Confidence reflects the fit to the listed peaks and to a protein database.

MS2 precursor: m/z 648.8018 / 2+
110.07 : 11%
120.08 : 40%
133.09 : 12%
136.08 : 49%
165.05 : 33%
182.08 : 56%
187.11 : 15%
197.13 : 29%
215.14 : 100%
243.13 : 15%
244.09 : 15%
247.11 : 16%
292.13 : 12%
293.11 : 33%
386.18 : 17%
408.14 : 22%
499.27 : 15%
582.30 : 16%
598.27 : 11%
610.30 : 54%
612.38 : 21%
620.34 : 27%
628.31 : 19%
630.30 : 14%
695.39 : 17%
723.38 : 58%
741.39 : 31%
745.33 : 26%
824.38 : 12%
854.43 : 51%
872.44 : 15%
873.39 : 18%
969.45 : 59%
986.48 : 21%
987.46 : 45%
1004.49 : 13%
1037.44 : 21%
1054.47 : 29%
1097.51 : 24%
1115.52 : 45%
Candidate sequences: {"EIFTHIMDQY": "99%"}
PTMs: none; Formula: C59H85N13O18S; Precursor error: +2.6 ppm; Bonds covered: 6 of 9; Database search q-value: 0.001; Organism: Homo sapiens; Observed mass: 1295.589 Da
Assigned peaks: 215.14: a2, 969.45: b8-18, 723.38: b6-18, 182.08: y1, 610.30: b5-18, 854.43: b7-18, 136.08: imm(Y), 987.46: b8, 1115.52: b9, 120.08: imm(F), 293.11: y2-17, 741.39: b6, 1054.47: y8, 1097.51: b9-18, 408.14: y3-17, 1037.44: y8-17, 628.31: b5, 386.18: int(FTH), 499.27: int(IFTH), 872.44: b7, 244.09: int(DQ), 243.13: b2, 292.13: y2-18, 110.07: imm(H)

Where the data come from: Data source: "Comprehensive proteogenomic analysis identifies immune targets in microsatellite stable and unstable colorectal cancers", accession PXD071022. Origin (species): Homo sapiens. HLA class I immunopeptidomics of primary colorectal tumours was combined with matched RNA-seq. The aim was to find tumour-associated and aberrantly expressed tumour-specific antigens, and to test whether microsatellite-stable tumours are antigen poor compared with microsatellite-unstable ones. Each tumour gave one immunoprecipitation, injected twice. Sample conditions: material: primary tumor tissue (colon); clinical group: colorectal adenocarcinoma; extract: HLA class I peptides (W6/32 immunoprecipitation). Proteolytic digestion was not part of the sample preparation. Instrument of acquisition: Orbitrap Ascend.